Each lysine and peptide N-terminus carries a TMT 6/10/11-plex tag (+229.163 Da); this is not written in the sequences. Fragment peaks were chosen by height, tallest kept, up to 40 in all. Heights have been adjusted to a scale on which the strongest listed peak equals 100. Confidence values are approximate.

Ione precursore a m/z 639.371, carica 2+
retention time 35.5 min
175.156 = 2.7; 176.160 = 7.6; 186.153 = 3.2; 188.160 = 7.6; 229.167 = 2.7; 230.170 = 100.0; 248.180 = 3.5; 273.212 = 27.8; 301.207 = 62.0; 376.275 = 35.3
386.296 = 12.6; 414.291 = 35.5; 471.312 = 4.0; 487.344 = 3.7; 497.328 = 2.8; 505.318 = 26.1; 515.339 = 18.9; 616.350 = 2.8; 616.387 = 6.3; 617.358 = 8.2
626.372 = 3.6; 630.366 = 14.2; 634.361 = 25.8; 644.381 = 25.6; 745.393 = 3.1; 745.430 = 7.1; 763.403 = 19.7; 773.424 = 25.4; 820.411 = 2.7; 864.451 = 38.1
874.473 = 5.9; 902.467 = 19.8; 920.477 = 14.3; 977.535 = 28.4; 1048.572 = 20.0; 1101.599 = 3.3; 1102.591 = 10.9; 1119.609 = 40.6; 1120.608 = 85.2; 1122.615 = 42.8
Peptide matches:
1) ALTEEEK (confidence 99%)
Modified residues: only the fixed ones | Chemical formula: C50[13C]8H98N10[15N]2O19 | Explained intensity: 68% | Cleavages seen: 6 of 6 | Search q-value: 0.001 | Order not fixed by the main ion series: none
Fragment matches: 230.170 = cleaved tag, 273.212 = a1, 301.207 = b1, 376.275 = y1, 386.296 = a2, 414.291 = b2, 487.344 = a3, 497.328 = b3-18, 505.318 = y2, 515.339 = b3, 616.350 = y3-18, 616.387 = a4, 626.372 = b4-18, 630.366 = p-18^2, 634.361 = y3, 644.381 = b4, 745.393 = y4-18, 745.430 = a5, 763.403 = y4, 773.424 = b5, 864.451 = y5, 874.473 = a6, 902.467 = b6, 977.535 = y6

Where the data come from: Sampled organism(s): Drosophila melanogaster. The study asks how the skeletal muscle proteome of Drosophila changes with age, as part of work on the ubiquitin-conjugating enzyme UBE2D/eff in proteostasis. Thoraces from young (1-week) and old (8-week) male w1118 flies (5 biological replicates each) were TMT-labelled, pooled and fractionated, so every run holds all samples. Conditions of this sample: run type: fraction series; strain: w1118; material: thorax (skeletal muscle), male; mixed conditions: age 1 week and 8 weeks; fraction: 3. Protein digestion was performed with trypsin. The instrument in this experiment was Orbitrap Fusion; ions were fragmented by HCD.